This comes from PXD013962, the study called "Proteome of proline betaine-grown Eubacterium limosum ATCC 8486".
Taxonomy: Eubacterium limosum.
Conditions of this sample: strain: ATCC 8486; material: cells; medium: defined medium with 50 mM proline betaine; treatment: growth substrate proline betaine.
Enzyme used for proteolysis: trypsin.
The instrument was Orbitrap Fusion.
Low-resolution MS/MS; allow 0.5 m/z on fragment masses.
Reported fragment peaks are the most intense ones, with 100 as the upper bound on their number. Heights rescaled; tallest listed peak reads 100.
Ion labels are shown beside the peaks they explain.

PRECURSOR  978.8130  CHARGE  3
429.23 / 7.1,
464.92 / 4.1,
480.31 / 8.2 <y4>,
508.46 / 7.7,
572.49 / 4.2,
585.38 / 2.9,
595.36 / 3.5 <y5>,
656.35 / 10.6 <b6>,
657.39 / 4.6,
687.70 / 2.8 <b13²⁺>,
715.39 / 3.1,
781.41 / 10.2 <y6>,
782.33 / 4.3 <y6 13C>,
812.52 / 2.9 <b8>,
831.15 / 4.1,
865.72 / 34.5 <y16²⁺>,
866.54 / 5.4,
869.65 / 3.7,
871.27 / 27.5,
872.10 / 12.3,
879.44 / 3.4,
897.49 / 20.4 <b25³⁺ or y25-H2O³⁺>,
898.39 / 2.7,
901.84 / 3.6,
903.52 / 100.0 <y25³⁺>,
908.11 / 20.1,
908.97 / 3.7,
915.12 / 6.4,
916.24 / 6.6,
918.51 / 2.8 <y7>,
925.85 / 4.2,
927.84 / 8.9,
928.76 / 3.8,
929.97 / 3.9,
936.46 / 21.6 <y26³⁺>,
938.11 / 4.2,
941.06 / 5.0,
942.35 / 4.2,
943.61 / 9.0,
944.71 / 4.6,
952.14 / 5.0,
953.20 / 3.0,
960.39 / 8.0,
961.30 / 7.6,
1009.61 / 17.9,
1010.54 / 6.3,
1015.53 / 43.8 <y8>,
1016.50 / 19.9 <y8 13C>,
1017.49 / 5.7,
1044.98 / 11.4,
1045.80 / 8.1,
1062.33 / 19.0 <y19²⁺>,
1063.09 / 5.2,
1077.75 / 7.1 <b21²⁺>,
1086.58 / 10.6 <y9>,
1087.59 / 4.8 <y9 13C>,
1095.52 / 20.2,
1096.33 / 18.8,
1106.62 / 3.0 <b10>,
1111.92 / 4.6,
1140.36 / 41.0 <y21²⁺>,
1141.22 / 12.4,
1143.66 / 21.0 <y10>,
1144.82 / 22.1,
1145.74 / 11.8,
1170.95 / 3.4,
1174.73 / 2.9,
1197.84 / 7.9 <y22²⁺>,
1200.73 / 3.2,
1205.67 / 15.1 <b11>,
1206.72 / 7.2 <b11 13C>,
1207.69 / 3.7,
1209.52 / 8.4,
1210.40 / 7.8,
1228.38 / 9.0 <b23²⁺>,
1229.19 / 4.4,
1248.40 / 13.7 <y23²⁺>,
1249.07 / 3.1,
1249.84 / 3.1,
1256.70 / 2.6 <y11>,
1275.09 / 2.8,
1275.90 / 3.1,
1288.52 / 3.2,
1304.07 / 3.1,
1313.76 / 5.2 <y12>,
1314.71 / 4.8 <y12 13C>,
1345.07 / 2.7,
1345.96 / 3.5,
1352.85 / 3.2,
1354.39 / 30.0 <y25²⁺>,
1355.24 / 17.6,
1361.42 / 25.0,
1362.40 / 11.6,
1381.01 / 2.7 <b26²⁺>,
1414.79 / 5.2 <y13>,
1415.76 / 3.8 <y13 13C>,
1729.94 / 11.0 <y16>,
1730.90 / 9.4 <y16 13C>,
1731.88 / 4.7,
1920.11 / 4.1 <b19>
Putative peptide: KVPDTN(+0.98)GVYMVPAFTGLGAPHWDAYAR [fairly high, 95%]
Chemical formula: C135H196N34O38S; Theoretical neutral mass: 2933.4170 Da; Error: +0.0 ppm; Explained intensity: 53%; Bond coverage: 20 of 26; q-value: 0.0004; Protein: Glycerol kinase (glpK, A0AAC9W3D5); Location: 333-359; Taxon: Eubacterium limosum